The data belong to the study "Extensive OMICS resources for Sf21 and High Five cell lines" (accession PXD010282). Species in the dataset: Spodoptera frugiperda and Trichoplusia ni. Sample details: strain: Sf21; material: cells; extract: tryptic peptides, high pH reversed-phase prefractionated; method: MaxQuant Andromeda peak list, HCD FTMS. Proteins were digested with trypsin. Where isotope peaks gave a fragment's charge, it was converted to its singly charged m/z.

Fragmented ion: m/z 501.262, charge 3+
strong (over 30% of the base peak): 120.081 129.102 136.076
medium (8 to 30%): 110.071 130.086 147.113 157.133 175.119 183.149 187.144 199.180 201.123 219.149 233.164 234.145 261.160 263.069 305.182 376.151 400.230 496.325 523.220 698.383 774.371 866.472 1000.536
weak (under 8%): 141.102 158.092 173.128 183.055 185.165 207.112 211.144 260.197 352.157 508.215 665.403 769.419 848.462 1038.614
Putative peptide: FLM(+15.99)DLPASN(+0.98)HVLK
Match confidence: probable, 95%
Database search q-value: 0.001 | Species: Spodoptera frugiperda
Interpreted peaks: {"110.071": "imm H", "120.081": "imm F", "129.102": "y1-H2O", "130.086": "y1-NH3", "147.113": "y1", "183.149": "LP-CO internal", "211.144": "LP internal", "233.164": "a2", "260.197": "y2", "261.160": "b2", "263.069": "M(+15.99)D internal", "376.151": "LM(+15.99)D internal", "496.325": "y4", "508.215": "PASN(+0.98)H internal", "523.220": "b4", "698.383": "y6", "769.419": "y7", "848.462": "y8-H2O", "866.472": "y8"}